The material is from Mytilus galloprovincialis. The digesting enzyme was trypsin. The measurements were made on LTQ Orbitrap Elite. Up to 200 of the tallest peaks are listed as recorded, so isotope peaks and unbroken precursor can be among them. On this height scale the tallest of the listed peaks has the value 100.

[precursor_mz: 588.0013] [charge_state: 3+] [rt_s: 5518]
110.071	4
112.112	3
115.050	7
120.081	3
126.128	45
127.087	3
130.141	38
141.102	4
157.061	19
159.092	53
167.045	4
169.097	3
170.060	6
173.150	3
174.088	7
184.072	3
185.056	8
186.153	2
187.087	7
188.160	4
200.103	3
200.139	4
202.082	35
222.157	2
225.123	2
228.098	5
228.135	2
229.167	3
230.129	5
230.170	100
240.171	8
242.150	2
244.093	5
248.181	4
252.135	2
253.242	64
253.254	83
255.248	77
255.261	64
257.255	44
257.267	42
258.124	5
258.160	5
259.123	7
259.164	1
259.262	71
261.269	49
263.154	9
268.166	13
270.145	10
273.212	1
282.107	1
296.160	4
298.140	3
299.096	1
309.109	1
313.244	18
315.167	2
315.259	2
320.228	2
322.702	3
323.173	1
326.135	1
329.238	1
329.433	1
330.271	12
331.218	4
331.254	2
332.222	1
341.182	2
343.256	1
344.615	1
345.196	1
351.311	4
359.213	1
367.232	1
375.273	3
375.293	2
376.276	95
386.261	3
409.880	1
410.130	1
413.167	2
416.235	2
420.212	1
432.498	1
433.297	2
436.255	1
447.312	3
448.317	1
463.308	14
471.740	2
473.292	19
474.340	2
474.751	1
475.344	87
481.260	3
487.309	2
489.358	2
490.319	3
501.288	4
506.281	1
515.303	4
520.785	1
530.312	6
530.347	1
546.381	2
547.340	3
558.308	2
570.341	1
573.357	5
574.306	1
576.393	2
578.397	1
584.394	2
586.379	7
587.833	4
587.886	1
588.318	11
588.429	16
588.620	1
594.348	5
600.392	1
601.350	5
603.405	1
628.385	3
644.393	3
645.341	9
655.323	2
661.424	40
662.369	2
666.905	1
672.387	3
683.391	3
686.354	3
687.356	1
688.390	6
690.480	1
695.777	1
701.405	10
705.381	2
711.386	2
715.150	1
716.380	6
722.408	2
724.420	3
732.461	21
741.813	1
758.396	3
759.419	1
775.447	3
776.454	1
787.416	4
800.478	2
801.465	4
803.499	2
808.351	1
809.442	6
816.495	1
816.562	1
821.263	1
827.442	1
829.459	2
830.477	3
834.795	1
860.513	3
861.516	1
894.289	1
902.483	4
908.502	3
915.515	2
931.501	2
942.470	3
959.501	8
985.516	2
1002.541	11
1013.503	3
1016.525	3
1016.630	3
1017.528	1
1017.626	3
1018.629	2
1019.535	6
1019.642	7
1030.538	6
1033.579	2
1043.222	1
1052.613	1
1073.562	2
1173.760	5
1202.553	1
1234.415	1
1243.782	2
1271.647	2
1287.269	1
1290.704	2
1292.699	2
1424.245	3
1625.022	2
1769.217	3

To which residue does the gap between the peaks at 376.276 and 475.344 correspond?
Observed difference: 99.068. Matching residue: valine (V). Residue mass: 99.068.

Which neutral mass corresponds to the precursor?
Multiplying (m/z − 1.00728) by 3 gives a neutral mass of 1760.982 Da.

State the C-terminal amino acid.
Lysine, K.

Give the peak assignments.
376.276 [y1], 475.344 [y2], 661.424 [y3], 331.218 [y3(2+)], 732.461 [y4], 803.499 [y5], 860.513 [y6], 666.905 [y8(2+)], 724.420 [y9(2+)], 202.082 [b2], 315.167 [b3], 902.483 [b6], 959.501 [b7], 1030.538 [b8], 644.393 [y3-NH3], 322.702 [y3-NH3(2+)], 184.072 [b2-H2O], 185.056 [b2-NH3], 298.140 [b3-NH3], 413.167 [b4-NH3], 942.470 [b7-NH3], 471.740 [b7-NH3(2+)], 1013.503 [b8-NH3], 174.088 [a2], 931.501 [a7], 1002.541 [a8], 200.103 [int(GAA)], 244.093 [int(DGA)], 530.312 [int(K(tmt)DG)], 586.379 [int(LDK(tmt))], 588.318 [int(DK(tmt)D)], 601.350 [int(K(tmt)DGA)], 645.341 [int(DK(tmt)DG)], 701.405 [int(LDK(tmt)D)], 159.092 [W immonium], 230.170 [cleaved tag], 126.128 [tag reporter], 130.141 [tag reporter], 861.516 [y6 iso1]

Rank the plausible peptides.
SNLDK(tmt)DGAAWVK(tmt) - 99%

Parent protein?
Sterol carrier protein 2 (MGAL_10B089767, A0A8B6FV39), residues 436 to 447.

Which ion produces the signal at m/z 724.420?
The ion observed at m/z 724.420 is y9(2+). It represents the last 9 residues (DKDGAAWVK), charge 2+.

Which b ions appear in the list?
b2, b3, b6, b7 and b8.

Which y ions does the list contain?
y1, y2, y3, y4, y5, y6, y8 and y9.